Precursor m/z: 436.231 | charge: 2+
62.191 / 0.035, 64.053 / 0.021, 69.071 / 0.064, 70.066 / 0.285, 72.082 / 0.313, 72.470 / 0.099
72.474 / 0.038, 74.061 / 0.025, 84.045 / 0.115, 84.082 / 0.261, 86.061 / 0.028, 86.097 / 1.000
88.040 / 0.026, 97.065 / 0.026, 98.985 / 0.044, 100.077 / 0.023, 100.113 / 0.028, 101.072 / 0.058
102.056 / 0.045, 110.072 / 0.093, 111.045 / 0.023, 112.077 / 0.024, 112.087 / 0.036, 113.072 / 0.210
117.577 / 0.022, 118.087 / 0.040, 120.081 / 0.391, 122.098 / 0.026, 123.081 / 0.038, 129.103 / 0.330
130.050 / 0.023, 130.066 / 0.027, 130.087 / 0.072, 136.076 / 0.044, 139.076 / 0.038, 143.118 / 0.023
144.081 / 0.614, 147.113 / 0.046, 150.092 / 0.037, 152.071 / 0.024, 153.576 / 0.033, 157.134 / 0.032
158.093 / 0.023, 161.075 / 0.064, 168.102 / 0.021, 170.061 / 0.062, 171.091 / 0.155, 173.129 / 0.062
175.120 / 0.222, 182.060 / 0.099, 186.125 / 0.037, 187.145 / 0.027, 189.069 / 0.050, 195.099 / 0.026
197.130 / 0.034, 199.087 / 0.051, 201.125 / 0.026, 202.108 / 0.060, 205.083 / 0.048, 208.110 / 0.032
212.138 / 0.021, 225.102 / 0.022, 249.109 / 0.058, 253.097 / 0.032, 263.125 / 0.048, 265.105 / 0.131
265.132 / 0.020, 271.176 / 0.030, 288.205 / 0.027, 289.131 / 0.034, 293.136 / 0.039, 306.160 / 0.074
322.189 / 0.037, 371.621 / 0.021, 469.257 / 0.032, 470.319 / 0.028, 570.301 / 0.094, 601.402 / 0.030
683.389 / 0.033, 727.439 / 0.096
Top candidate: GMITFFR
ID confidence: almost certain, 98%
Could also be: -
Mods: none | Elemental formula: C41H62N10O9S | Bonds covered: 5 of 6 | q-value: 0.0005 | Organism: Nitrospira moscoviensis | Observed mass: 870.447 Da
Assignments: T immonium at 74.061 | L/I immonium at 86.097 | R-NH3 immonium at 112.087 | F immonium at 120.081 | y1-NH3 at 158.093 | a2 at 161.075 | y1 at 175.120 | b2 at 189.069 | y2 at 322.189 | y3 at 469.257 | y4 at 570.301 | y5 at 683.389

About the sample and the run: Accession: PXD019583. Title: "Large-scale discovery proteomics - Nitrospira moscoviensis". Organism: Nitrospira moscoviensis. Sample conditions: strain: M-1; genome: NZ_CP011801.1; material: cells; medium: NOB mineral salts medium with nitrite; setting: membrane bioreactor, steady state; extract: membrane protein fraction (DDM solubilised). The digest was prepared with trypsin. Instrument = Q Exactive.